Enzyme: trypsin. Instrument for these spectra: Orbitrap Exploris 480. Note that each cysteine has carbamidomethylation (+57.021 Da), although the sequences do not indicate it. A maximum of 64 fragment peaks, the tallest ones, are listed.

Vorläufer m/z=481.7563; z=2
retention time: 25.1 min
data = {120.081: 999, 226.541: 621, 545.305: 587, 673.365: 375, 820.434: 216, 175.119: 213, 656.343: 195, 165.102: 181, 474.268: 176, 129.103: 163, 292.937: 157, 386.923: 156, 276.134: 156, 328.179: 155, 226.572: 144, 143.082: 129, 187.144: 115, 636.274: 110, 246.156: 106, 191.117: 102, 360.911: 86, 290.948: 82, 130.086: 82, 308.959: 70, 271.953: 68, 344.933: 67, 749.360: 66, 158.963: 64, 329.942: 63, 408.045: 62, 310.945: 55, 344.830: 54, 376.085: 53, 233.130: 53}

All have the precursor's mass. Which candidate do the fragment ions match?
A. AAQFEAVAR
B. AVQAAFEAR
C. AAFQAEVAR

C.

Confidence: high, 99%
What each peak is: 175.119 y(1)+; 246.156 y(2)+; 474.268 y(4)+; 545.305 y(5)+; 673.365 y(6)+; 820.434 y(7)+; 143.082 b(2)+; 656.343 y(6)-NH3+; 328.179 y(6)-H2O++; 276.134 int(FQ); 120.081 imm(F)